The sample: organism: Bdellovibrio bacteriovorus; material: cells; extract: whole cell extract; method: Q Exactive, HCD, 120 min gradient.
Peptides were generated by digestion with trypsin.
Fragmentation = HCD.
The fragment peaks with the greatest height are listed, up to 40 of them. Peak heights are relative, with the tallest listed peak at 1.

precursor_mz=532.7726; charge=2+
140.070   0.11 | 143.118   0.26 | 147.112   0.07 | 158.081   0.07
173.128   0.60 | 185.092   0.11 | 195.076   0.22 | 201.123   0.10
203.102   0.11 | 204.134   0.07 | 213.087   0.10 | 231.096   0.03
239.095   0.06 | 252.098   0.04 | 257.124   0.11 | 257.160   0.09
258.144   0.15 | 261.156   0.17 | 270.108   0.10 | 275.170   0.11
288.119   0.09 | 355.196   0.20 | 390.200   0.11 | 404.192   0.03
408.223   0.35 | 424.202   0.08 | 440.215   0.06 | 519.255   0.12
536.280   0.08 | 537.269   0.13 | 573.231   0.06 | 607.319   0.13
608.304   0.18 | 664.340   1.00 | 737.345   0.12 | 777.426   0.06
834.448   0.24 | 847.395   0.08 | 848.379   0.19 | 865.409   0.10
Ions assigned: 147.11 y1 | 203.10 a2 | 204.13 y2 | 213.09 b2-H2O | 231.10 b2 | 257.12 internal-GAQ | 261.16 y3 | 270.11 b3-H2O | 288.12 b3 | 404.19 internal-GAQF | 408.22 y4 | 440.22 b5-H2O | 519.26 y5-NH3 | 536.28 y5 | 607.32 y6 | 664.34 y7 | 777.43 y8 | 834.45 y9
Possible identities:
  ETGIGAQFGGK, 0.99
Modifications: none
Precursor error: +0.8 ppm
Matched intensity: 48%
Bonds covered: 9 of 10
Protein's organism: Bdellovibrio bacteriovorus
Precursor neutral mass: 1063.531 Da
Order not shown by the fragments: E1-T2